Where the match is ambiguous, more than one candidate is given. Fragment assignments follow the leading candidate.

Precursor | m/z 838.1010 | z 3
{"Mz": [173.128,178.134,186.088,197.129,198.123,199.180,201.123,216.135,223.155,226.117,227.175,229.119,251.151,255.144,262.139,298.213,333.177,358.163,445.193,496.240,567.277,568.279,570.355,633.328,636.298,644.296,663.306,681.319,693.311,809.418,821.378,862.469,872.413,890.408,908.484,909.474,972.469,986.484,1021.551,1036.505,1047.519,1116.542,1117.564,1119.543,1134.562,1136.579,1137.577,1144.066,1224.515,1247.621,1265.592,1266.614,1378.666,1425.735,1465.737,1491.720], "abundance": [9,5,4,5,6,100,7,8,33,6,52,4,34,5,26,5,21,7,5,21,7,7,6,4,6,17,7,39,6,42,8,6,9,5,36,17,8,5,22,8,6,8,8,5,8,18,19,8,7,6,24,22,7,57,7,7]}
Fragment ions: 262.139: y2 +DK | 333.177: y3 +A | 496.240: y4 +Y | 567.277: y5 +A | 681.319: y6 +N | 809.418: y7 +K | 908.484: y8 +V | 1021.551: y9 +I | 1136.579: y10 +D | 633.328: y11^2+ +E | 1465.737: y13 +SL | 227.175: b2 +LL | 298.213: b3 +A | 570.355: b6 +GSK | 862.469: b8 +YE | 1134.562: b11 +GQS | 1491.720: b14 +LED | 663.306: y6-18 | 1247.621: y11-18 | 1117.564: b11-17 | 199.180: a2 | 173.128: internal SL-28 | 186.088: internal GQ | 198.123: internal SK-18 | 201.123: internal SL | 216.135: internal SK | 229.119: internal DI | 358.163: internal LED | 445.193: internal SLED | 1137.577: y10 13C
Interpretation: LLAGSKYEGQSLEDIVKNAYADK
Probability: 99%
Modifications: none
Precursor mass error: -1.8 ppm
Bond coverage: 16 of 22
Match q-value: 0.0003
Protein match: Superoxide dismutase (SAMN04488557_0734, A0A1I7MY84)
Observed mass: 2511.281 Da
Residues the ladder does not order: G4-K6, Y7-E8, G9-Q10, D22-K23

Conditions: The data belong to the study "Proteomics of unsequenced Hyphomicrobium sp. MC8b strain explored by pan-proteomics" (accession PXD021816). The sample was sourced from Hyphomicrobium sp. MC8b. Conditions of this sample: strain: MC8b; material: cells; medium: mineral minimal medium; time: exponential phase; genome: PRJEB40967. Digestion of the proteins employed trypsin. Mass spectrometer used: Q Exactive HF.